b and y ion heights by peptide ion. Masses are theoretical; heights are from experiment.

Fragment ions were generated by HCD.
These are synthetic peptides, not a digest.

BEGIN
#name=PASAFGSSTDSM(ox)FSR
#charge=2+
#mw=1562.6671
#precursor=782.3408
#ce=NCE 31
m/z	Abundance	label
169.097	0.697	b2
175.119	0.094	y1
256.129	0.795	b3
262.151	0.072	y2
327.166	0.704	b4
409.219	0.075	y3
474.235	0.192	b5
531.256	0.020	b6
556.255	0.029	y4
618.288	0.034	b7
619.261	0.071	y11++
643.287	0.288	y5
705.320	0.026	b8
758.314	0.123	y6
859.361	0.151	y7
921.395	0.054	b10
946.393	0.264	y8
1008.427	0.043	b11
1033.426	0.286	y9
1090.447	1.000	y10
1237.515	0.561	y11
1308.552	0.177	y12
1395.584	0.306	y13
1466.622	0.102	y14
END

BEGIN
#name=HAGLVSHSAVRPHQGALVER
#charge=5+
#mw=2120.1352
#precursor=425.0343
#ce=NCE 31
m/z	Abundance	label
175.119	0.399	y1
209.103	0.229	b2
266.125	0.051	b3
304.162	0.601	y2
351.688	0.075	b7++
379.209	0.203	b4
395.204	0.123	b8++
403.230	1.000	y3
430.722	0.050	b9++
450.578	0.287	b13+++
478.277	0.088	b5
480.257	0.075	b10++
493.264	0.185	b14+++
512.271	0.817	b15+++
516.314	0.343	y4
519.618	0.090	y14+++
535.950	0.383	b16+++
565.309	0.173	b6
644.373	0.103	y6
675.363	0.099	b13++
710.394	0.154	y13++
END

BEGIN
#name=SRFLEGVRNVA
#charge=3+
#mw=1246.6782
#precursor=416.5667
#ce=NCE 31
m/z	Abundance	label
244.140	0.238	b2
391.209	0.349	b3
459.267	0.209	y4
473.267	0.400	b8++
504.293	0.360	b4
530.288	1.000	b9++
558.336	0.058	y5
579.823	0.053	b10++
615.357	0.490	y6
633.336	0.166	b5
690.357	0.117	b6
744.400	0.118	y7
END

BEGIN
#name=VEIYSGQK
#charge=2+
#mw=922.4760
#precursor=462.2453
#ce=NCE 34
m/z	Abundance	label
147.113	0.140	y1
229.118	1.000	b2
275.171	0.109	y2
291.648	0.028	y5++
332.193	0.371	y3
342.202	0.038	b3
348.190	0.005	y6++
419.225	0.840	y4
582.288	0.902	y5
695.372	1.000	y6
824.415	0.427	y7
END

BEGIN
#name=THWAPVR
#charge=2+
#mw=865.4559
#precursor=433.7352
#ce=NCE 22
m/z	Abundance	label
175.119	0.025	y1
239.114	0.610	b2
371.240	0.060	y3
383.211	0.217	y6++
425.193	0.125	b3
442.277	0.200	y4
496.230	0.032	b4
628.357	1.000	y5
692.352	0.015	b6
765.415	0.003	y6
END